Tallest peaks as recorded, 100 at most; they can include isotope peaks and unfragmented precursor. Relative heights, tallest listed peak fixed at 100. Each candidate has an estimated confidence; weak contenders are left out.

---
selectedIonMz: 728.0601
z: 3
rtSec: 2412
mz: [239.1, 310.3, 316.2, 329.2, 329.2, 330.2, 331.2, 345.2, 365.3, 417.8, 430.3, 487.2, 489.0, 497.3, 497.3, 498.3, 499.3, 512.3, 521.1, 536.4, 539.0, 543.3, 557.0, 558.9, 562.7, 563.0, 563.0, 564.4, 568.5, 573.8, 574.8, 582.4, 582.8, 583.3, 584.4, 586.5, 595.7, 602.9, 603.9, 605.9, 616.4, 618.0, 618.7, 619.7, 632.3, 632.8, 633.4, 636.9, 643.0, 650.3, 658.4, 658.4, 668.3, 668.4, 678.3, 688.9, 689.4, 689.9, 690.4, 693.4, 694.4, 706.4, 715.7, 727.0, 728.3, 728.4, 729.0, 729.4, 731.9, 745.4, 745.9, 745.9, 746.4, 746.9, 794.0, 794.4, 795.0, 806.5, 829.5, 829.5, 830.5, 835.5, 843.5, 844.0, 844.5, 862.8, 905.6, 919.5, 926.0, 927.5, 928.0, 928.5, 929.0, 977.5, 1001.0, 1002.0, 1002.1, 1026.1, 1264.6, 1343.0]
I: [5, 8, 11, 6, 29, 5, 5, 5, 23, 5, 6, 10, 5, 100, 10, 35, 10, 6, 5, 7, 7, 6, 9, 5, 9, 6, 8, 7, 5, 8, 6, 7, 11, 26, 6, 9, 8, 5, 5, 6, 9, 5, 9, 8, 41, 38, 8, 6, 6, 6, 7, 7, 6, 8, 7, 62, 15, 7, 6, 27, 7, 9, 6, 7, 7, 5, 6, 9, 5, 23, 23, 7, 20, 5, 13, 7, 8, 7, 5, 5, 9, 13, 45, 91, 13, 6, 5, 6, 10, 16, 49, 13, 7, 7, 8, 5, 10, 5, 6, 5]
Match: FGSKSGRTSKKIVITDC(cam)GQL
Assignment confidence: high
Mods: carbamidomethylation on C17
Calculated monoisotopic mass: 2181.1576 Da
Precursor error: +0.4 ppm
Intensity explained: 23%
Bond coverage: 7 of 19
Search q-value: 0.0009
Protein match: Peptidyl-prolyl cis-trans isomerase F, mitochondrial (PPIF, P30405)
Protein positions: 187-206
Residues the ladder does not order: F1-G6, T8-K11, T15-Q19
Interpreted peaks: b14^3 = 497.3; b6 = 564.4; y10^2 or b11-H2O^2 = 573.8; b11^2 = 583.3; b13^2 = 688.9; y6 = 693.4; y6+i = 694.4; y13^2 = 731.9; b14^2 = 745.9; y7 = 806.5; y8 = 905.6; b19^2 = 1026.1

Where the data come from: The material is from Homo sapiens. Proteins were subjected to digestion with chymotrypsin. Data were collected on timsTOF Pro 2. Fragments were measured at unit resolution, so match them within 0.5 m/z.